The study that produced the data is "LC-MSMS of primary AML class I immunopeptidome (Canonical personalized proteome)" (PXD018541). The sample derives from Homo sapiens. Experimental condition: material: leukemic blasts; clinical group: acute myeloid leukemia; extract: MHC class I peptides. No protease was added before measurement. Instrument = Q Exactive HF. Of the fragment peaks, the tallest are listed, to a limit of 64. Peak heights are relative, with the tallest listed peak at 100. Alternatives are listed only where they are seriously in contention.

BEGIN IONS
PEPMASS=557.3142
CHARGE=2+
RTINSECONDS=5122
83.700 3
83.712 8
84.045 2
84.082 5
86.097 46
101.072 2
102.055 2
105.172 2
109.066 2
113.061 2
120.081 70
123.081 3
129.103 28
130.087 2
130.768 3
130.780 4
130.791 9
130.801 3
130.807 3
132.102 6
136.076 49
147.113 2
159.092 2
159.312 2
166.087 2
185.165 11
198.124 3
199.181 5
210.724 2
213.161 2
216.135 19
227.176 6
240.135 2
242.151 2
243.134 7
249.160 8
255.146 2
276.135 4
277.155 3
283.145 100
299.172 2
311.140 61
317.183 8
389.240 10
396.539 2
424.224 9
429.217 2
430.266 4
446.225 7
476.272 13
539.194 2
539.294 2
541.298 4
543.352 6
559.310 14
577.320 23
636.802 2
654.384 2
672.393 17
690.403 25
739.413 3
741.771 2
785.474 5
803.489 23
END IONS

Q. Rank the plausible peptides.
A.
* FYILTSKEL (prob. 99%)

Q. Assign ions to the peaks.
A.
* 283.145 = a2
* 120.081 = imm F
* 311.140 = b2
* 136.076 = imm Y
* 86.097 = imm L/I
* 690.403 = y6
* 577.320 = y5
* 803.489 = y7
* 216.135 = internal SK
* 672.393 = y6-H2O
* 559.310 = y5-H2O
* 476.272 = y4
* 389.240 = y3
* 424.224 = b3
* 317.183 = internal TSK
* 249.160 = internal YI-CO
* 243.134 = y2-H2O
* 446.225 = internal TSKE
* 132.102 = y1
* 227.176 = internal IL
* 84.082 = imm K-NH3
* 199.181 = internal IL-CO
* 785.474 = y7-H2O
* 430.266 = internal LTSK
* 277.155 = internal YI
* 198.124 = internal SK-H2O
* 299.172 = internal TSK-H2O
* 84.045 = imm E-H2O
* 102.055 = imm E

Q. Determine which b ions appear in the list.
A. b2 and b3.